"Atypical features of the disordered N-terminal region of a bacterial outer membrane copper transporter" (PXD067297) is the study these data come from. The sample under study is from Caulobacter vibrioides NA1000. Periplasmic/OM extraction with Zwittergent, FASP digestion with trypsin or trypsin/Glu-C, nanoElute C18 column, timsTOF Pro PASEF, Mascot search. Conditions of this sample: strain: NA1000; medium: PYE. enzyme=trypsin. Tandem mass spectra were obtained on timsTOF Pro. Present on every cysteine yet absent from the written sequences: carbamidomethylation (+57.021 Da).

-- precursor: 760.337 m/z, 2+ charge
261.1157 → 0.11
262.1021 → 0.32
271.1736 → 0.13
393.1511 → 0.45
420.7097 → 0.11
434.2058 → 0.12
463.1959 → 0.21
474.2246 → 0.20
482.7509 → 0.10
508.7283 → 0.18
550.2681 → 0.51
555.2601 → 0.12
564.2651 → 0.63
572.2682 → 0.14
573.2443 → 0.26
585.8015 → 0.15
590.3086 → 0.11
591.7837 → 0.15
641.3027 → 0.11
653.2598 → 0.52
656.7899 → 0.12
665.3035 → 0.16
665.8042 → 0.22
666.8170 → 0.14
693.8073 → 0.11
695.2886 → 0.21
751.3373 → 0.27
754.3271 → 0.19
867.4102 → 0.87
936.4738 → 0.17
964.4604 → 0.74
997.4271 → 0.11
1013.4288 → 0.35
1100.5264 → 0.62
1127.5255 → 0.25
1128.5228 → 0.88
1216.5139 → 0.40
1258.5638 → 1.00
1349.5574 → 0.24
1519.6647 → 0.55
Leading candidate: IGPGQHYNPYMAGD - very high, 99%
PTMs: none; Elemental formula: C67H94N18O21S; Share of listed intensity explained: 54%; Backbone bonds with an ion: 8 of 13; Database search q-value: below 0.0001; Protein: Cytochrome c1 (CCNA_00507, A0A0H3C704); Location: 176-189; Measured neutral mass: 1518.659 Da
Explained peaks:
262.1021  y3
434.2058  b8++
474.2246  b9-NH3++
555.2601  b10-H2O++
564.2651  b10++
590.3086  b6
653.2598  y6
656.7899  b12-NH3++
665.3035  b12++
665.8042  b12++ isotope
693.8073  b13++
751.3373  precursor-H2O++
867.4102  b8
964.4604  b9
1127.5255  b10
1258.5638  b11
1349.5574  y12
1519.6647  precursor